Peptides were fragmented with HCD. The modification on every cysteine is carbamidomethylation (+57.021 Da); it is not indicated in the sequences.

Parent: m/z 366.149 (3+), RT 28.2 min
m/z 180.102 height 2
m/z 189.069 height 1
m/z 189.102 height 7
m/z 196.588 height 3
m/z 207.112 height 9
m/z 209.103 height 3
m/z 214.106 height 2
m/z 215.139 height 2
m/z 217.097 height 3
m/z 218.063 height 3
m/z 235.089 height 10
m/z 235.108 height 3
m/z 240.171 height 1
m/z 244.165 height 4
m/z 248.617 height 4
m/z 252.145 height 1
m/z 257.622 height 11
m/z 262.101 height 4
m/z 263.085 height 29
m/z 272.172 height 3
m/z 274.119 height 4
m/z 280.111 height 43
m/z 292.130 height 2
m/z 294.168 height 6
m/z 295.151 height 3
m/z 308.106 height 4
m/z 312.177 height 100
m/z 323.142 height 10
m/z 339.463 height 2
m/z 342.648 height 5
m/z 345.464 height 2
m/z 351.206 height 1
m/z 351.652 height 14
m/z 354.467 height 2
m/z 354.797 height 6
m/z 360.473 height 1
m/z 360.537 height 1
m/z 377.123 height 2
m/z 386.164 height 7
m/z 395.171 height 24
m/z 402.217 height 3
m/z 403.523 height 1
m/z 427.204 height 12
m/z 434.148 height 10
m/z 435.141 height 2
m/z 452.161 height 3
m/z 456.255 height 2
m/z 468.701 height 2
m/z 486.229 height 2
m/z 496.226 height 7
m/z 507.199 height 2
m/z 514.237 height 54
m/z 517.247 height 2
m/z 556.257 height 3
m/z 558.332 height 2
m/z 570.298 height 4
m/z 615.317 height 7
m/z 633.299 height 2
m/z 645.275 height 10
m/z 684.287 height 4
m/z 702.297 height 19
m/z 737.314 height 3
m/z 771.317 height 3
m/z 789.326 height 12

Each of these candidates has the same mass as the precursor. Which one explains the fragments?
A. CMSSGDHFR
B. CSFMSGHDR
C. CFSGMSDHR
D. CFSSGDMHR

Answer: C
b and y ions matched to peaks: 1 for A, 5 for B, 14 for C and 7 for D.

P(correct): 0.99
Peak annotations: y2 = 312.177, y3 = 427.204, y3++ = 214.106, y4 = 514.237, y4++ = 257.622, y5 = 645.275, y5++ = 323.142, y6 = 702.297, y6++ = 351.652, y7 = 789.326, y7++ = 395.171, y8++ = 468.701, b2 = 308.106, b4 = 452.161, y2-H2O = 294.168, y2-NH3 = 295.151, y4-H2O = 496.226, y4-H2O++ = 248.617, y6-H2O = 684.287, y6-H2O++ = 342.648, y7-H2O = 771.317, y7-H2O++ = 386.164, b3-H2O = 377.123, b4-H2O = 434.148, a2 = 280.111, precursor-NH3+++ = 360.473, GM internal = 189.069, FS-CO internal = 207.112, FS-H2O internal = 217.097, FS internal = 235.108, FSG-H2O internal = 274.119, FSG internal = 292.130